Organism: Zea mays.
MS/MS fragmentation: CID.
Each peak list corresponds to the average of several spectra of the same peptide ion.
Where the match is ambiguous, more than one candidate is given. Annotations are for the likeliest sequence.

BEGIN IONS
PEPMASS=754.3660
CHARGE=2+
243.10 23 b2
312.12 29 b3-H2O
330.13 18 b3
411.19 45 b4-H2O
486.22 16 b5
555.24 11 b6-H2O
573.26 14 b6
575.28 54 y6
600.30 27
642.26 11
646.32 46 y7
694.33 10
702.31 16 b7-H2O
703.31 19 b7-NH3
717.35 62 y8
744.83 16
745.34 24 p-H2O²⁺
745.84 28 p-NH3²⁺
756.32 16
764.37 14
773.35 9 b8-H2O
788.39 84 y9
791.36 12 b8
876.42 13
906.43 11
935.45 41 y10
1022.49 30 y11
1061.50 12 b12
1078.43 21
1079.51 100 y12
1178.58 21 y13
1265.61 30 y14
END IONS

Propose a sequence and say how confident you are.
NQSVGSFAAAGAQSGR
Reliability: high

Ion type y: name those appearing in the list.
y6, y7, y8, y9, y10, y11, y12, y13 and y14.

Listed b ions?
b2, b3, b5, b6, b8 and b12.

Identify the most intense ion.
The peak at m/z 1079.51 belongs to y12, i.e. the last 12 residues (GSFAAAGAQSGR), charge 1+.